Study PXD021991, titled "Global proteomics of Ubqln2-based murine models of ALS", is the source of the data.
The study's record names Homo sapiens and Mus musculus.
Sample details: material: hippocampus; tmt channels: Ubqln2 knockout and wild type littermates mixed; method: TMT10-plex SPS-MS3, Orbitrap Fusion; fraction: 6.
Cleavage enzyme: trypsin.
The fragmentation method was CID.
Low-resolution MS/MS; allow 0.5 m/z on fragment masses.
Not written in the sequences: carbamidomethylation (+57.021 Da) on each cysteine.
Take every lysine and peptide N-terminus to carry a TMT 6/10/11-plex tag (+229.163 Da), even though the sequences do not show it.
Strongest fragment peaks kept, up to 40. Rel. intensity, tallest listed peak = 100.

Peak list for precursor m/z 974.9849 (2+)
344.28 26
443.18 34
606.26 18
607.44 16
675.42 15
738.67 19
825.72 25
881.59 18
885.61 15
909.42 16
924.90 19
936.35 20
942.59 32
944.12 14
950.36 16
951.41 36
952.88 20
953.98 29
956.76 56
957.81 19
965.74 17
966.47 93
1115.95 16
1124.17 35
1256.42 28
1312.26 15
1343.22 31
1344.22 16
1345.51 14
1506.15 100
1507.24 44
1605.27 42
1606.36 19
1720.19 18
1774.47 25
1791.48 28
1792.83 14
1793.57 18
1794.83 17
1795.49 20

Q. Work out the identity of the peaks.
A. 1256.42 -> y11; 1343.22 -> y12; 1605.27 -> y14; 344.28 -> b1; 443.18 -> b2; 606.26 -> b3; 1124.17 -> b8; 1312.26 -> b10; 1774.47 -> b14; 936.35 -> y8-H2O; 965.74 -> parent-H2O++; 1344.22 -> y12 isotope; 1606.36 -> y14 isotope

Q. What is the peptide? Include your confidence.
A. NVYSGMNESTLSYVR - very high

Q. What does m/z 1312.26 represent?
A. Ion b10 is the peak at m/z 1312.26: the first 10 residues (NVYSGMNEST), charge 1+.

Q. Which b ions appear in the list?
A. b1, b2, b3, b8, b10 and b14.

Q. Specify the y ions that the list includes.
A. y11, y12 and y14.

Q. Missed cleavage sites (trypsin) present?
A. Missed sites: 0.